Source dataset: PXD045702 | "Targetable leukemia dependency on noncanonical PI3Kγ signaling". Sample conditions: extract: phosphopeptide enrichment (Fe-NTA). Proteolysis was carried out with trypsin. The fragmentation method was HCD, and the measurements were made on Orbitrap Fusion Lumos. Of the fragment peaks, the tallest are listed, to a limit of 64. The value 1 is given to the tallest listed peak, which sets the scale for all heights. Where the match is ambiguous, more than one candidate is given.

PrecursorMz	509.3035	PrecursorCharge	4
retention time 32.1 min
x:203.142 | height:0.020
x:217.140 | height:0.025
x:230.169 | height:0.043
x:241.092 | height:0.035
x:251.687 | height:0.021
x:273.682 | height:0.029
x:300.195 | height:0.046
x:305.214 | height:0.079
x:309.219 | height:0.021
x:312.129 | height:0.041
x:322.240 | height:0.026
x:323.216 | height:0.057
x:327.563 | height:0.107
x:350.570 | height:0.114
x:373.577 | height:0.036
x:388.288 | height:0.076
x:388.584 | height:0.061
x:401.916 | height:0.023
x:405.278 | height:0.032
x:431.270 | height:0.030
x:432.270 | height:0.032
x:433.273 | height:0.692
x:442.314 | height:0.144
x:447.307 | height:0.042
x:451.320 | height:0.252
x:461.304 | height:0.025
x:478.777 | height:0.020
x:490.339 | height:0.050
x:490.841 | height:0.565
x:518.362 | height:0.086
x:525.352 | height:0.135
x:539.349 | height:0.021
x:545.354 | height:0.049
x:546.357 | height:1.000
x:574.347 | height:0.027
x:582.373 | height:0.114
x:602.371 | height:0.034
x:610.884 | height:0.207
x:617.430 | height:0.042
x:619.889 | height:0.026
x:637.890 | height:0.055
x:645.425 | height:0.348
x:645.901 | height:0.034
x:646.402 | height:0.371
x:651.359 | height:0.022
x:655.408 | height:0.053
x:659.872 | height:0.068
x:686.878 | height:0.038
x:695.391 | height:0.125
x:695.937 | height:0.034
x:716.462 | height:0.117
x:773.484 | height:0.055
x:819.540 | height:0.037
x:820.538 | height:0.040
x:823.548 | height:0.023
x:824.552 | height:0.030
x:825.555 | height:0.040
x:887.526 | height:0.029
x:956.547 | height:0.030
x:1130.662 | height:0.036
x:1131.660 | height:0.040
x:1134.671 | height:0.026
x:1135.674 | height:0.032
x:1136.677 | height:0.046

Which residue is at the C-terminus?
Lysine (K)

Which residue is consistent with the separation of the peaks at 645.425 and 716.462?
Difference 71.037, in line with alanine (A) (residue mass 71.037).

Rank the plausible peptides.
  [+304.2071]-QLVAGNS[+79.9663]PK[+304.2071]K[+304.2071] (prob. 99%)

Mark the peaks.
305.21 (tag ion), 327.56 (y3^3), 405.28 (a1), 433.27 (b1), 442.31 (y2^2), 451.32 (y1), 490.84 (y3^2), 518.36 (a2), 525.35 (y4-H3PO4^2), 546.36 (b2), 582.37 (y5-H3PO4^2), 610.88 (y6-H3PO4^2), 617.43 (a3), 645.43 (b3), 646.40 (y7-H3PO4^2), 651.36 (y6-NH3^2), 659.87 (y6^2), 686.88 (y7-NH3^2), 695.39 (y7^2), 695.94 (y8-H3PO4^2), 716.46 (b4), 773.48 (b5), 887.53 (b6), 956.55 (b7-H3PO4)

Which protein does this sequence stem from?
Ribosomal RNA processing protein 36 homolog (RRP36, Q96EU6), residues 67 to 76.

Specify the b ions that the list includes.
b1, b2, b3, b4, b5 and b6.

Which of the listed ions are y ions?
y1, y2, y3, y6 and y7.